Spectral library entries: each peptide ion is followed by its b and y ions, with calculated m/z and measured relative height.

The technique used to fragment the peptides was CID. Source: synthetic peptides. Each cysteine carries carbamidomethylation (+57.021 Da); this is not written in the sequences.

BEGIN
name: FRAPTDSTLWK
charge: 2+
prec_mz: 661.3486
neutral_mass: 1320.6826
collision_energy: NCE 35
287.161   998 [b5++]
304.177   866 [b2]
317.682   83 [y5++]
333.192   3376 [y2]
344.674   39 [b6++]
375.195   352 [y6++]
375.214   352 [b3]
388.190   22 [b7++]
438.714   186 [b8++]
446.276   543 [y3]
472.267   139 [b4]
474.245   93 [y8++]
495.256   306 [b9++]
509.764   122 [y9++]
547.324   314 [y4]
573.314   225 [b5]
587.814   113 [y10++]
588.296   1327 [b10++]
634.356   7631 [y5]
688.341   9872 [b6]
749.383   195 [y6]
775.373   439 [b7]
850.430   79 [y7]
876.421   1661 [b8]
947.483   1039 [y8]
989.505   9999 [b9]
1018.520   1825 [y9]
1174.621   25 [y10]
1175.584   4160 [b10]
END

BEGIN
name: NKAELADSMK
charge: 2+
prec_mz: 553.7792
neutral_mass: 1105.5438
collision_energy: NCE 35
243.145   1293 [b2]
276.128   106 [y5++]
278.153   244 [y2]
314.177   1256 [b6++]
314.182   1256 [b3]
332.670   40 [y6++]
365.185   2375 [y3]
371.690   59 [b7++]
397.192   88 [y7++]
415.206   118 [b8++]
443.225   842 [b4]
480.212   631 [y4]
496.758   1940 [y9++]
627.346   385 [b6]
664.333   1827 [y6]
742.373   1526 [b7]
793.376   4360 [y7]
829.405   231 [b8]
864.413   9999 [y8]
960.445   685 [b9]
992.508   39 [y9]
END

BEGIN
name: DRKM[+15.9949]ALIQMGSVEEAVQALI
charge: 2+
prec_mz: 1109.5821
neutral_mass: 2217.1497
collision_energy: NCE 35
400.230   64 [b3]
444.282   528 [y4]
543.350   500 [y5]
547.266   74 [b4]
614.387   220 [y6]
618.303   241 [b5]
624.315   81 [b11++]
673.850   244 [b12++]
731.387   630 [b6]
738.371   183 [b13++]
743.430   273 [y7]
802.892   421 [b14++]
838.411   794 [b15++]
844.471   1932 [b7]
872.472   695 [y8]
887.945   947 [b16++]
951.974   2257 [b17++]
971.541   177 [y9]
972.530   2702 [b8]
974.018   851 [y18++]
987.493   5073 [b18++]
1044.035   9999 [b19++]
1103.570   155 [b9]
1115.594   221 [y11]
1160.591   119 [b10]
1246.635   54 [y12]
1247.624   817 [b11]
1346.692   1052 [b12]
1374.693   995 [y13]
1475.734   1310 [b13]
1487.777   62 [y14]
1604.777   1059 [b14]
1671.899   70 [y16]
1675.814   519 [b15]
1774.883   1231 [b16]
1818.934   69 [y17]
1902.941   200 [b17]
END

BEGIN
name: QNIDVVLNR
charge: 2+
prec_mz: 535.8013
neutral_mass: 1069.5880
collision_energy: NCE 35
175.119   1523 [y1]
243.109   1467 [b2]
251.161   78 [y4++]
289.162   2676 [y2]
300.695   11 [y5++]
356.193   1009 [b3]
358.208   32 [y6++]
402.246   7997 [y3]
414.751   2135 [y7++]
471.772   2607 [y8++]
501.314   9999 [y4]
570.288   344 [b5]
600.383   2252 [y5]
669.357   387 [b6]
715.410   4272 [y6]
782.441   1144 [b7]
828.494   2141 [y7]
896.484   1233 [b8]
942.537   178 [y8]
END

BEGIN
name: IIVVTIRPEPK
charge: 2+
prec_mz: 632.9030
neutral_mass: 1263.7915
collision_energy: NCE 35
227.175   3530 [b2]
244.166   4367 [y2]
326.244   2734 [b3]
370.227   149 [y6++]
373.208   707 [y3]
398.276   288 [b7++]
420.751   786 [y7++]
425.312   696 [b4]
470.261   4572 [y4]
470.285   4572 [y8++]
511.324   439 [b9++]
519.819   9286 [y9++]
526.360   805 [b5]
626.362   1398 [y5]
639.444   245 [b6]
739.446   3845 [y6]
795.545   5107 [b7]
840.494   9589 [y7]
892.598   330 [b8]
939.562   7592 [y8]
1021.640   9999 [b9]
1038.631   9106 [y9]
1118.693   759 [b10]
1151.715   209 [y10]
END

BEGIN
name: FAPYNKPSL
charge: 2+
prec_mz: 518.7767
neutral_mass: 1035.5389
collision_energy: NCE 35
219.113   398 [b2]
219.134   398 [y2]
316.166   74 [b3]
316.187   74 [y3]
361.187   1 [b6++]
361.198   1 [y6++]
409.713   9999 [b7++]
409.724   9999 [y7++]
444.282   66 [y4]
445.243   93 [y8++]
453.229   13 [b8++]
479.229   45 [b4]
558.325   128 [y5]
593.272   23 [b5]
721.367   114 [b6]
721.388   114 [y6]
818.420   1205 [b7]
818.441   1205 [y7]
889.478   18 [y8]
905.452   14 [b8]
END

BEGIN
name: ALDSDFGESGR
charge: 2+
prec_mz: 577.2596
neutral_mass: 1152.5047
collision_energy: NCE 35
175.119   130 [y1]
185.128   1496 [b2]
232.140   518 [y2]
300.155   1693 [b3]
319.172   3022 [y3]
326.656   19 [y6++]
384.170   39 [y7++]
387.187   967 [b4]
427.686   37 [y8++]
448.215   1223 [y4]
485.199   1532 [y9++]
502.214   3142 [b5]
505.237   5893 [y5]
541.741   763 [y10++]
649.283   2666 [b6]
652.305   5434 [y6]
706.304   693 [b7]
767.332   2766 [y7]
835.347   1932 [b8]
854.364   3742 [y8]
922.379   597 [b9]
969.391   9999 [y9]
979.400   172 [b10]
1082.475   9 [y10]
END

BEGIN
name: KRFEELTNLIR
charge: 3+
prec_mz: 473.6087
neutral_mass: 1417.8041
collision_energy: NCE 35
143.105   43 [b2++]
175.119   1905 [y1]
201.147   239 [y3++]
258.169   503 [y4++]
281.161   334 [b4++]
285.203   295 [b2]
288.203   3474 [y2]
308.692   1005 [y5++]
345.682   847 [b5++]
365.235   690 [y6++]
401.287   4531 [y3]
402.224   6498 [b6++]
429.756   1319 [y7++]
432.272   342 [b3]
452.748   2519 [b7++]
494.277   291 [y8++]
509.769   960 [b8++]
515.330   9999 [y4]
561.314   1141 [b4]
566.311   1300 [b9++]
567.811   576 [y9++]
616.378   8983 [y5]
622.854   1134 [b10++]
645.862   992 [y10++]
690.357   1323 [b5]
729.462   1233 [y6]
803.441   1001 [b6]
858.504   204 [y7]
904.489   153 [b7]
1018.532   63 [b8]
1131.616   27 [b9]
END

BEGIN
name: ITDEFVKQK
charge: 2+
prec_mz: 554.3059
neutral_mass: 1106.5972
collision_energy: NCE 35
215.139   1070 [b2]
275.171   868 [y2]
325.205   118 [y5++]
330.166   596 [b3]
389.727   803 [y6++]
403.266   1963 [y3]
447.240   4482 [y7++]
459.209   630 [b4]
481.253   164 [b8++]
497.764   9999 [y8++]
502.335   2732 [y4]
606.277   597 [b5]
649.403   2737 [y5]
705.345   903 [b6]
778.446   2154 [y6]
833.440   484 [b7]
893.473   5873 [y7]
961.499   1083 [b8]
994.520   1332 [y8]
END